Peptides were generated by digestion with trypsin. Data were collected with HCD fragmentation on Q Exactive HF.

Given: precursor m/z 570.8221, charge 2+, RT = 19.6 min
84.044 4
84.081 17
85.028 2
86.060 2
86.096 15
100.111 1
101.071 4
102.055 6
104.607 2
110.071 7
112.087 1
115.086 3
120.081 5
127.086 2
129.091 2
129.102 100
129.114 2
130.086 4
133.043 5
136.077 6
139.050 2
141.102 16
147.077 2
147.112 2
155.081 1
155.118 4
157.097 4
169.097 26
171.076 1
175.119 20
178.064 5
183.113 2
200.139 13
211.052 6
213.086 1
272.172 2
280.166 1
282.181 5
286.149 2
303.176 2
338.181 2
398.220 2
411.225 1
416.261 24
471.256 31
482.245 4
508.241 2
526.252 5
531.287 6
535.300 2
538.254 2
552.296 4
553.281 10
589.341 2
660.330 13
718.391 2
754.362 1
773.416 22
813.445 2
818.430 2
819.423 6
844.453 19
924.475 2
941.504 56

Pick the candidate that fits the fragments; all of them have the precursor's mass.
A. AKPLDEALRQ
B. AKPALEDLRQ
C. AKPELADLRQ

Option B.

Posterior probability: 99%
Peak annotations: 84.044 [imm E-H2O], 84.081 [imm K-NH3], 86.096 [imm L/I], 101.071 [imm Q], 102.055 [imm E], 112.087 [imm R-NH3], 129.114 [imm R], 147.077 [y1], 183.113 [b2-NH3], 200.139 [b2], 280.166 [b3-NH3], 282.181 [int. PAL], 286.149 [y2-NH3], 303.176 [y2], 411.225 [b8-NH3++], 416.261 [y3], 471.256 [y8++], 526.252 [int. PALED], 531.287 [y4], 535.300 [y9++], 660.330 [y5], 773.416 [y6], 844.453 [y7], 924.475 [y8-NH3], 941.504 [y8]